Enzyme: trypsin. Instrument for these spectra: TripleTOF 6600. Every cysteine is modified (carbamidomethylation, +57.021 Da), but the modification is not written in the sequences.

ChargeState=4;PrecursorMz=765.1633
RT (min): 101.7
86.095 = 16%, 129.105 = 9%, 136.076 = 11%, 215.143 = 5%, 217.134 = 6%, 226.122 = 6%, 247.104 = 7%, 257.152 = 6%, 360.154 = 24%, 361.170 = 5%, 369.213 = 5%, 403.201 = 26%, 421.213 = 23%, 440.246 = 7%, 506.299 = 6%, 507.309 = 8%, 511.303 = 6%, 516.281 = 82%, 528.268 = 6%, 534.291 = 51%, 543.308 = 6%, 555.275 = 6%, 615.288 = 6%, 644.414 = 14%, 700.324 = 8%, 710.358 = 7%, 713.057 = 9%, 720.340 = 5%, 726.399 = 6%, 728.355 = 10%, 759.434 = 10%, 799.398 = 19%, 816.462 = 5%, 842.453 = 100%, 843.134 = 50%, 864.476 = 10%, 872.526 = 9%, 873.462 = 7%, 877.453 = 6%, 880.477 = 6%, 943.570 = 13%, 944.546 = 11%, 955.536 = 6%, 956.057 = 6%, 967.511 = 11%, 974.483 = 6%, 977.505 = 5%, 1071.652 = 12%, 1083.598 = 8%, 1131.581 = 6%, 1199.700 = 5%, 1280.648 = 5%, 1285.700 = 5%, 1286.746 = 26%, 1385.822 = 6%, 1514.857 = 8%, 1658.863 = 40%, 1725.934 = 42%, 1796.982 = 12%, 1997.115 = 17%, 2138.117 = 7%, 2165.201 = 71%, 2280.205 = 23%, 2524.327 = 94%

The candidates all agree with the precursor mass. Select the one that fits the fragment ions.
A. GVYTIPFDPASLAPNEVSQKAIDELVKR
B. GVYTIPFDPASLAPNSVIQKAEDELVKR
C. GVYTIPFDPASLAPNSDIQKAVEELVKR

Candidate A, GVYTIPFDPASLAPNEVSQKAIDELVKR. Compare the matched b and y ions: 18 for A, 12 for B and 15 for C.

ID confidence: confident, 99%
Marked peaks: imm L/I = 86.095 | a2 = 129.105 | imm Y = 136.076 | int(PFD) = 360.154 | int(PASL) = 369.213 | b4-H2O = 403.201 | b4 = 421.213 | a5 = 506.299 | b5-H2O = 516.281 | b5 = 534.291 | y5 = 644.414 | y6 = 759.434 | y7 = 872.526 | y8 = 943.570 | y17++ = 955.536 | y9 = 1071.652 | y10 = 1199.700 | y11 = 1286.746 | y12 = 1385.822 | y13 = 1514.857 | y15 = 1725.934 | y16 = 1796.982 | y18 = 1997.115 | y20 = 2165.201 | y21 = 2280.205 | y23 = 2524.327